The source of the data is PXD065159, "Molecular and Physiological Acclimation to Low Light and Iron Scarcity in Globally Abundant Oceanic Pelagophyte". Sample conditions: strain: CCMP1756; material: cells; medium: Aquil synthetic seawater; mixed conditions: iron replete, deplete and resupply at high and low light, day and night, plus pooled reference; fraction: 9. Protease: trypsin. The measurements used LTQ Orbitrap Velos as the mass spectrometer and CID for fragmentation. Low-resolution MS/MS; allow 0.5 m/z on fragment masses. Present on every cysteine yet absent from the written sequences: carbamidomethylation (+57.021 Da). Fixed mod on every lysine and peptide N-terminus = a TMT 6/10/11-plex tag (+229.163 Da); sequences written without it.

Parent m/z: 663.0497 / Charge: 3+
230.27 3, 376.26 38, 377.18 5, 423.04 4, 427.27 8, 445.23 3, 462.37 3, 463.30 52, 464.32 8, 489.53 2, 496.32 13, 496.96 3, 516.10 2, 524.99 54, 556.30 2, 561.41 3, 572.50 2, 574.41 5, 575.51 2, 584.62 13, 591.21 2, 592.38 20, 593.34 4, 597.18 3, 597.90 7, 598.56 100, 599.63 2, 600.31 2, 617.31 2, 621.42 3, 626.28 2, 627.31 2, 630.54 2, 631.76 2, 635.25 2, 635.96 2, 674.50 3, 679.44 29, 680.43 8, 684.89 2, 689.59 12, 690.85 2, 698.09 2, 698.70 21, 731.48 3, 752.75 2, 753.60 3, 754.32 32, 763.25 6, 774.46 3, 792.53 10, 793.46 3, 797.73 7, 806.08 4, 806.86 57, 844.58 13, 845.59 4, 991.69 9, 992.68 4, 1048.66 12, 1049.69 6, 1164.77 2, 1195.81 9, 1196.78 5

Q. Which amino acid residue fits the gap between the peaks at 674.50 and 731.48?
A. The gap is 56.98, which matches glycine (G), residue mass 57.02.

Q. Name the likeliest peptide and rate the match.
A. LAM[Oxidation]IGLFGFLSESK (confident, 99%)

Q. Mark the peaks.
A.
ion	m/z
y1	376.26
y2	463.30
y3	592.38
y4	679.44
y5	792.53
y8^2+	572.50
b3	561.41
b4	674.50
b5	731.48
b6	844.58
b7	991.69
b7^2+	496.32
b8	1048.66
b8^2+	524.99
b9	1195.81
b9^2+	598.56
b11^2+	698.70
b13^2+	806.86
y3-18	574.41
y5-18	774.46
b11-18^2+	689.59
b12-18^2+	754.32
y1 M+1	377.18
y2 M+1	464.32
y3-18 M+1	575.51
y3 M+1	593.34
y4 M+1	680.43
y5 M+1	793.46
b6 M+1	845.59
b7 M+1	992.68
b8 M+1	1049.69
b9 M+1	1196.78

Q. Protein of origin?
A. Plastid light harvesting protein (PECAL_2P08930, A0A8J2WUK1), residues 205 to 218.

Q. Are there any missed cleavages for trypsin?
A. None present.

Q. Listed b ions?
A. b3, b4, b5, b6, b7, b8, b9, b11 and b13.

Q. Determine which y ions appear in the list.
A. y1, y2, y3, y4, y5 and y8.